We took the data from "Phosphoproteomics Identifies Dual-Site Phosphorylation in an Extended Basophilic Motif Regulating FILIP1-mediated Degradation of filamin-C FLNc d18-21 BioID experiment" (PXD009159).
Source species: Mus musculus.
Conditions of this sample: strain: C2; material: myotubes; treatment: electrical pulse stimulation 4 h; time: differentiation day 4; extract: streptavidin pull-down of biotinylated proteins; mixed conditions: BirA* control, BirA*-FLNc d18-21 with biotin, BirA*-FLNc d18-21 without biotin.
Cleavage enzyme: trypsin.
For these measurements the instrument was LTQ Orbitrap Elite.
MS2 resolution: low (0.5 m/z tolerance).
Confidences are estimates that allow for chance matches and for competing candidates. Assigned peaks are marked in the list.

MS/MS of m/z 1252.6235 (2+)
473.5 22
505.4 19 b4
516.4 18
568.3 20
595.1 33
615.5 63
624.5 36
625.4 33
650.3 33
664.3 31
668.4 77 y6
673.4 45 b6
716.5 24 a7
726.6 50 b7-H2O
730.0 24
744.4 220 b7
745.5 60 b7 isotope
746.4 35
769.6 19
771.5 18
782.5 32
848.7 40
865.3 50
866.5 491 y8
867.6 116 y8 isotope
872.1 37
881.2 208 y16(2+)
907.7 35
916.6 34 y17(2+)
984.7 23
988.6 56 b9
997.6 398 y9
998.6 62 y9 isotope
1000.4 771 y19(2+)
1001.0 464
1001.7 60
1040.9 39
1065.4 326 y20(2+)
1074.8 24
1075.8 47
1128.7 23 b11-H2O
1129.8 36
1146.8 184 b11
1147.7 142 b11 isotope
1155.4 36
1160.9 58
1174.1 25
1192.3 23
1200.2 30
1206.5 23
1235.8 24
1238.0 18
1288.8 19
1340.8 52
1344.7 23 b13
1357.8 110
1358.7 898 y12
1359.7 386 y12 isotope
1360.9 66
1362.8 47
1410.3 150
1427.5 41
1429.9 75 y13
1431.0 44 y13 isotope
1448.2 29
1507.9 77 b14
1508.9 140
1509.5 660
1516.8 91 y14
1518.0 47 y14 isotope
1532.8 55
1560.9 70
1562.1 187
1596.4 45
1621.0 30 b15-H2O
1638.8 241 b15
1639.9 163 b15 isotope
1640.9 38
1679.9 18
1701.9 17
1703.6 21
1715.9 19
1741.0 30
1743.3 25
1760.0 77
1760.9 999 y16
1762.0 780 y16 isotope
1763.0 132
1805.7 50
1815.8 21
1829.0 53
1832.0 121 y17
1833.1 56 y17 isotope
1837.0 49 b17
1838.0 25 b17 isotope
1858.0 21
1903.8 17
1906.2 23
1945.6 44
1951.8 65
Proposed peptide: LYVEPAAPFSAPTYMPTPEAVSR[Label:13C(6)15N(4)]
Confidence in the match: 99%
PTMs: a heavy SILAC label on R23 | Formula: C109[13C]6H172N22[15N]4O34S | Precursor mass error: -0.3 ppm | Bond coverage: 11 of 22 | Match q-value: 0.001 | Protein: Titin (Ttn, A2ASS6) | Location: 1381-1403 | Protein's organism: Mus musculus | Precursor neutral mass: 2503.232 Da